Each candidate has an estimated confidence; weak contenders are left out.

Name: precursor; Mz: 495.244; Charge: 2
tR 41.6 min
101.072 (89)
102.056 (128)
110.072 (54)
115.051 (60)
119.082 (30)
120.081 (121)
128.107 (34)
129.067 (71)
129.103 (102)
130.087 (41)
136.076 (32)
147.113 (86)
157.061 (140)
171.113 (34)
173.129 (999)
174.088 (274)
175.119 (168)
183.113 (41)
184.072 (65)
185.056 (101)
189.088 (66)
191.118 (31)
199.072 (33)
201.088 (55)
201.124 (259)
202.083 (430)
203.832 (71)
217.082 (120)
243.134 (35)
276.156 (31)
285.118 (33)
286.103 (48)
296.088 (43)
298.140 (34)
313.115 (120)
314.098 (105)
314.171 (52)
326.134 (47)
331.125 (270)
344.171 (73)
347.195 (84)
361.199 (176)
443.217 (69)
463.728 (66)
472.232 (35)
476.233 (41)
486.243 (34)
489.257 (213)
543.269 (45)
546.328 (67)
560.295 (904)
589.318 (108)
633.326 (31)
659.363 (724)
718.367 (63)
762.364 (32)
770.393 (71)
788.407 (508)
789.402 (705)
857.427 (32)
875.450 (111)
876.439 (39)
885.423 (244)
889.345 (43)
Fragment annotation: 175.119 -> y1; 361.199 -> y2; 489.257 -> y3; 560.295 -> y4; 659.363 -> y5; 788.407 -> y6; 202.083 -> b2; 331.125 -> b3; 344.171 -> y2-NH3; 472.232 -> y3-NH3; 543.269 -> y4-NH3; 770.393 -> y6-H2O; 857.427 -> y7-H2O; 184.072 -> b2-H2O; 185.056 -> b2-NH3; 313.115 -> b3-H2O; 314.098 -> b3-NH3; 174.088 -> a2; 486.243 -> precursor-H2O++; 171.113 -> internal-VA; 189.088 -> internal-SE-CO; 199.072 -> internal-SE-H2O; 217.082 -> internal-SE; 101.072 -> imm(Q); 102.056 -> imm(E)
Match: NSEVAQWR [99%]
Elemental formula: C42H64N14O14; Monoisotopic mass: 988.4726 Da; Matched intensity: 53%; Bond coverage: 6 of 7; Observed mass: 988.473 Da; Specificity: one end was not made by the enzyme

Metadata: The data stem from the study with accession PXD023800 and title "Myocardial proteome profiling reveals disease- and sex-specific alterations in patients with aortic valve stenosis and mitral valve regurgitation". The sample was sourced from Homo sapiens. Experimental condition: run type: pooled QC; method: Q Exactive HF-X, label-free data-dependent acquisition, unfractionated. enzyme=trypsin. Peptide fragmentation: HCD.